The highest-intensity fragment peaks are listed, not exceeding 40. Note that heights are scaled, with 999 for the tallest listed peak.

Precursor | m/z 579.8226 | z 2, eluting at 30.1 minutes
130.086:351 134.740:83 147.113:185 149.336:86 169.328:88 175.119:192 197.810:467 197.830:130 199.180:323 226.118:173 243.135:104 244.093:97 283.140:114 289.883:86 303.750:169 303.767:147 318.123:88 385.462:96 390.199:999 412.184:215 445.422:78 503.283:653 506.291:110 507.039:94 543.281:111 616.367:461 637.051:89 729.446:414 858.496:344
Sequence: GDKELLIGGEK
Probability: 99%
Competing matches: none close
Modified residues: none; Chemical formula: C50H87N13O18; Error: +1.2 ppm; Cleavages seen: 6 of 10; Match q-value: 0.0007; Measured neutral mass: 1157.631 Da
Fragment annotation:
130.086 351 y1-NH3
134.740 83 ?
147.113 185 y1
149.336 86 ?
169.328 88 ?
175.119 192 ?
197.810 467 ?
197.830 130 ?
199.180 323 ?
226.118 173 ?
243.135 104 internal-EL
244.093 97 internal-GGE
283.140 114 b3-H2O
289.883 86 ?
303.750 169 ?
303.767 147 ?
318.123 88 ?
385.462 96 ?
390.199 999 y4
412.184 215 b4-H2O
445.422 78 ?
503.283 653 y5
506.291 110 ?
507.039 94 ?
543.281 111 b5
616.367 461 y6
637.051 89 ?
729.446 414 y7
858.496 344 y8

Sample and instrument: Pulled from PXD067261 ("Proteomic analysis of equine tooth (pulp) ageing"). Species of origin: Equus caballus. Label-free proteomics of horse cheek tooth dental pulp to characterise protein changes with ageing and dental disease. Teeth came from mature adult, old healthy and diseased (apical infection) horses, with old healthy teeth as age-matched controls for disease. The sample: material: dental pulp of cheek tooth; extract: guanidine hydrochloride extract. The protein sample was treated with trypsin for digestion. The instrument in this experiment was Q Exactive HF.